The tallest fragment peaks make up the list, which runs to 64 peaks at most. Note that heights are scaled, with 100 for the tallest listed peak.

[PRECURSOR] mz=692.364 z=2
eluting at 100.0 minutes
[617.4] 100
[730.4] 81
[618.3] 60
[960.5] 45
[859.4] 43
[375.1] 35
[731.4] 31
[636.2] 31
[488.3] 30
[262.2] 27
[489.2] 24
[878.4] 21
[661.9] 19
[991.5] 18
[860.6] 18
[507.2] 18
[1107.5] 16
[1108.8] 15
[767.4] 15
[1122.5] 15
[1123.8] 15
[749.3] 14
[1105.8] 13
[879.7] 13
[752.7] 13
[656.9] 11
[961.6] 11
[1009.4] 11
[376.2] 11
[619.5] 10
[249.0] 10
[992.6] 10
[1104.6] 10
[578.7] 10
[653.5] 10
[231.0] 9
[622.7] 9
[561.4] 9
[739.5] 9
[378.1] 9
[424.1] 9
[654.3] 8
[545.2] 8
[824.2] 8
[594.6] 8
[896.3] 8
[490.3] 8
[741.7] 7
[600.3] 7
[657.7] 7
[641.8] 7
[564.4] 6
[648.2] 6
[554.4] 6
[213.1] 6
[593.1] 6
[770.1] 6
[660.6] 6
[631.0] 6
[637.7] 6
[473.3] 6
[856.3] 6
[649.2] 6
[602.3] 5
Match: EFFTEIELLSR
Est. probability: 99%
Close rivals: -
Modified residues: none
Monoisotopic mass: 1382.7082 Da
Explained intensity: 61%
Order not fixed by the main ion series: E1-F2, S10-R11
Identified fragments: y2 (262.2); y3 (375.1); y4 (488.3); y5 (617.4); y6 (730.4); y7 (859.4); y8 (960.5); y9 (1107.5); y9++ (554.4); b3 (424.1); b6 (767.4); b7 (896.3); b8 (1009.4); b9 (1122.5); y5-NH3 (600.3); b4-H2O (507.2); b5-H2O (636.2); b6-H2O (749.3); b7-H2O (878.4); b8-H2O (991.5); b9-H2O (1104.6); y3 iso1 (376.2); y6 iso1 (731.4); y7 iso1 (860.6); y8 iso1 (961.6); b8-H2O iso1 (992.6)

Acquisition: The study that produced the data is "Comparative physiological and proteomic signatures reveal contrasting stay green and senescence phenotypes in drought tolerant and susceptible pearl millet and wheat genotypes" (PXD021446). Organisms in this study: Triticum aestivum and [Pennisetum] glaucum subsp. monodii. Comparative physiological and proteomic study of drought stress responses in drought-tolerant and susceptible genotypes of pearl millet (843-22B, ICTP8203) and wheat (White Fife, TRI 5630). Roots, leaves and seeds were collected from well-watered control and drought-stressed plants with four biological replicates per condition to define stay-green and senescence proteome signatures. SDS/phenol protein extraction, SDS-PAGE pre-fractionation, in-gel trypsin digestion; 1 µg peptides on EASY-Spray C18 50 cm column, 90 min gradient, nESI-MS/MS on LTQ Orbitrap Elite, top-20 CID data-dependent acquisition; NSAF label-free quantification. Protease used: trypsin. Acquired on LTQ Orbitrap Elite with CID. Fragments were measured at unit resolution, so match them within 0.5 m/z.